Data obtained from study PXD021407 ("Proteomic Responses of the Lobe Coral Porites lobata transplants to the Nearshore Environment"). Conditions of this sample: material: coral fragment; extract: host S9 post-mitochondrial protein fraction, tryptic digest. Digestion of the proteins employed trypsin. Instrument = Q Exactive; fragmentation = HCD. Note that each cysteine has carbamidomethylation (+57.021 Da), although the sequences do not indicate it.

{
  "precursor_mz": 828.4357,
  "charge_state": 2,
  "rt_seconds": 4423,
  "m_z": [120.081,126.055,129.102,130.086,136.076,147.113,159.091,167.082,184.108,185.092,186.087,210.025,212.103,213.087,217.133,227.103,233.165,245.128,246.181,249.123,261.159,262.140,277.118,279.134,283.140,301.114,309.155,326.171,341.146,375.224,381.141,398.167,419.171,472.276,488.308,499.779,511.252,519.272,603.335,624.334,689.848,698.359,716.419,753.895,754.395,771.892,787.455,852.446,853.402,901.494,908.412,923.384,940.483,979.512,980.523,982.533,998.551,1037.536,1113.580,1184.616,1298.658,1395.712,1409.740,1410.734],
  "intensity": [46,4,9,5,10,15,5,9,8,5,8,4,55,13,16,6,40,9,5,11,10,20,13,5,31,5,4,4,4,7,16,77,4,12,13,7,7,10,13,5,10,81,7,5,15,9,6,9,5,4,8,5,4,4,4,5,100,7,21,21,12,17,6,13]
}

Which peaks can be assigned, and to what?
y1 (147.113) | y2 (262.140) | y3 (375.224) | y4 (488.308) | y5 (603.335) | y6 (716.419) | y7 (787.455) | y8 (901.494) | y9 (998.551) | y9²⁺ (499.779) | y10 (1113.580) | y11 (1184.616) | y12 (1298.658) | y13 (1395.712) | y13²⁺ (698.359) | y14²⁺ (771.892) | b2 (261.159) | y1-H2O (129.102) | y1-NH3 (130.086) | y13-NH3²⁺ (689.848) | a2 (233.165) | internal-PN-CO (184.108) | internal-DP-CO (185.092) | internal-NA (186.087) | internal-PN (212.103) | internal-DP (213.087) | internal-FP-CO (217.133) | internal-FP (245.128) | internal-PNA (283.140) | internal-NAD (301.114) | internal-PNAD (398.167) | internal-PNALD (511.252) | internal-PNALDL (624.334) | imm(F) (120.081)

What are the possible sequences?
#1 IFPNADPNALDLLDK - confident, 99%

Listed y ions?
y1, y2, y3, y4, y5, y6, y7, y8, y9, y10, y11, y12, y13 and y14.